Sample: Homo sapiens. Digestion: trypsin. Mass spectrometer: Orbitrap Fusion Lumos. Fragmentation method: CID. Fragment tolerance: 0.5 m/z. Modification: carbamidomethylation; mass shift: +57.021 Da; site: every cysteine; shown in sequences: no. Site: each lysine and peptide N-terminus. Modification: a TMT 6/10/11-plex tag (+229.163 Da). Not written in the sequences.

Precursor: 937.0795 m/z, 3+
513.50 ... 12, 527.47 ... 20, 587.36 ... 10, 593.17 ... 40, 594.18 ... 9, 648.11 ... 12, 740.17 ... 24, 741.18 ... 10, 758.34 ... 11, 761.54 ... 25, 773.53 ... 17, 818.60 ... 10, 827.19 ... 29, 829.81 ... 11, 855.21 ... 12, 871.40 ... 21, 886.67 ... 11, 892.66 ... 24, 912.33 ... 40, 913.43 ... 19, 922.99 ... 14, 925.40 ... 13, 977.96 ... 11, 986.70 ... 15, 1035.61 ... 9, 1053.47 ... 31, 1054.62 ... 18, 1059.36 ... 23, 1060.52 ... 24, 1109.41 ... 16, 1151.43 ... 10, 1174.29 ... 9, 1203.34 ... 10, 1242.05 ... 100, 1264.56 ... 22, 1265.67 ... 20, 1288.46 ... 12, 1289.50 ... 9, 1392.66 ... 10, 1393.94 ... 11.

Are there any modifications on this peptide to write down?
Yes, specifically phosphorylation on S7.

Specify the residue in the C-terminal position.
Arginine, i.e. R.

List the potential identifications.
EEVGNIS[Phospho]ILQENDFGDFGMDDR
P(correct): 99%

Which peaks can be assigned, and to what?
y8 at 912.33; y5 at 593.17; b8-H3PO4 at 1053.47; b13-H3PO4(2+) at 827.19; b11(2+) at 761.54; y6 at 740.17; y9 at 1059.36; b9 at 1264.56; b6 at 871.40; b9 M+1 at 1265.67; y8 M+1 at 913.43; b8-H3PO4 M+1 at 1054.62; y13(2+) at 773.53; b17(2+) at 1109.41; b16-H3PO4(2+) at 986.70; y11 at 1288.46; y7 at 855.21; b5 at 758.34; b15(2+) at 977.96; y14(2+) at 829.81; y15(2+) at 886.67; y6 M+1 at 741.18; b3 at 587.36; b10 at 1392.66; b12(2+) at 818.60; b8 at 1151.43; y11 M+1 at 1289.50; y10 at 1174.29; y5 M+1 at 594.18; b16(2+) at 1035.61

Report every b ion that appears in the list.
b3, b5, b6, b8, b9, b10, b11, b12, b15, b16 and b17.